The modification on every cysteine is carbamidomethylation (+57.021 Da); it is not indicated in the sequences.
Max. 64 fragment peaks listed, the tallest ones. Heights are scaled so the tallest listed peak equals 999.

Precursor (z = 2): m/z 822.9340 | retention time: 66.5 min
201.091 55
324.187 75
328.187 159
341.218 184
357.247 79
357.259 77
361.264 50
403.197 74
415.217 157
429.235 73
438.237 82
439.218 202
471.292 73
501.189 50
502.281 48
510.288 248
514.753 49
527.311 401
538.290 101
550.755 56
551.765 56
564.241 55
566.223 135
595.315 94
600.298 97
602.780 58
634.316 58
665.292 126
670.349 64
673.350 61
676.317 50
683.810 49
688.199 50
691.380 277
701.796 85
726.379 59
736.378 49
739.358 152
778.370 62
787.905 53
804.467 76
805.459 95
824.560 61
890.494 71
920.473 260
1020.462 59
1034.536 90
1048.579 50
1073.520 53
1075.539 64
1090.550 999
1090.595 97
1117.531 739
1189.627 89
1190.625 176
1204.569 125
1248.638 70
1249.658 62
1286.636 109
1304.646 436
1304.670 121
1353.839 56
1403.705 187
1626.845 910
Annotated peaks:
- y3, 357.247
- y4, 471.292
- y6, 691.380
- y7, 804.467
- y10, 1090.550
- y11, 1189.627
- y11(2+), 595.315
- y12, 1304.646
- y13, 1403.705
- b3, 341.218
- b7, 726.379
- b10, 1117.531
- y10-NH3, 1073.520
- y12-H2O, 1286.636
- b3-NH3, 324.187
- b4-H2O, 438.237
- b4-NH3, 439.218
- b5-NH3, 538.290
Potential peptides:
* QLVDVGNDIYGNPIK	confident
Molecular formula: C73H117N19O24; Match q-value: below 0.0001; Source protein: Metalloproteinase inhibitor 2 (timp2b, A0A8C9YUZ4); Stretches of unproven order: Q1-L2, G6-N7, P13-K15
Probable co-eluting peptide: LVDLSPQNLVDCSGK (2+, m/z 822.92): b3 328.187, y5 566.223, y6 665.292, y7 778.370, y11 1204.569

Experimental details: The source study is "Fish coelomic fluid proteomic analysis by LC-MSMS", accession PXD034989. Protease: trypsin. Acquisition was done on timsTOF Pro.